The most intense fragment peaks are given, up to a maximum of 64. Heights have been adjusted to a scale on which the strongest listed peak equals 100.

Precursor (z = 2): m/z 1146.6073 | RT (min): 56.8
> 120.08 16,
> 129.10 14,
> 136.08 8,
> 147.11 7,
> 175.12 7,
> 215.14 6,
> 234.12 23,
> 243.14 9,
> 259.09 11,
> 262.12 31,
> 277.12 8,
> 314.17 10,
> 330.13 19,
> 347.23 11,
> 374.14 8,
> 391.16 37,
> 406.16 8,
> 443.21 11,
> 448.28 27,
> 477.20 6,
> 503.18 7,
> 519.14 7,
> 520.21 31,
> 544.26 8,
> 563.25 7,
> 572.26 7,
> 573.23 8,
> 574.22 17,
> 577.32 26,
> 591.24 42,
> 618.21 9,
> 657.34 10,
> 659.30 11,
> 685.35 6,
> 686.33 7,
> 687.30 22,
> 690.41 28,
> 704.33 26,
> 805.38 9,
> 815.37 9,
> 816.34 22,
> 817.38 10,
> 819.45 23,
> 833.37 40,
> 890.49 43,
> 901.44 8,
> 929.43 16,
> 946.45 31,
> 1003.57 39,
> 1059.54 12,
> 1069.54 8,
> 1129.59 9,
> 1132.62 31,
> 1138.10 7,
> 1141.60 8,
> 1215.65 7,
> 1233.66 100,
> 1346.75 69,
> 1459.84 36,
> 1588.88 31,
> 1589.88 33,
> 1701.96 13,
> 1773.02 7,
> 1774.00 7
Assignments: y1 +K 147.11, y3 +SI 347.23, y4 +T 448.28, y5 +E 577.32, y6 +I 690.41, y7 +E 819.45, y8 +A 890.49, y9 +L 1003.57, y10 +E 1132.62, y11 +T 1233.66, y12 +I 1346.75, y13 +L 1459.84, y14 +E 1588.88, y15 +L 1701.96, y16 +A 1773.02, b2 +NF 262.12, b3 +E 391.16, b4 +E 520.21, b5 +A 591.24, b6 +L 704.33, b7 +E 833.37, b8 +L 946.45, b9 +I 1059.54, y1-H2O 129.10, y11-H2O 1215.65, b3-NH3 374.14, b4-NH3 503.18, b5-H2O 573.23, b5-NH3 574.22, b6-H2O 686.33, b6-NH3 687.30, b7-H2O 815.37, b7-NH3 816.34, b8-NH3 929.43, a2 234.12, a5 563.25, a7 805.38, prec-NH3²⁺ 1138.10, int IT 215.14, int LE 243.14, int EE 259.09, int FE 277.12, int EAL 314.17, int EEA 330.13, int FEE 406.16, int EEAL 443.21, int FEEA 477.20, immonium F 120.08, y14 M+1 1589.88
Sequence: NFEEALELITELAEIETSIK
Conf.: high
Next best: -
PTMs: none
Calculated mass: 2291.1784 Da
Bonds covered: 17 of 19
Organism: Methanococcus maripaludis
Measured neutral mass: 2291.200 Da

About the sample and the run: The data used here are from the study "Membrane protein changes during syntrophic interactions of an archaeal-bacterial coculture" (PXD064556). The study covers Nitratidesulfovibrio vulgaris str. Hildenborough and Methanococcus maripaludis S2. The digesting enzyme was trypsin. Spectra were recorded on Orbitrap Exploris 480 using HCD fragmentation.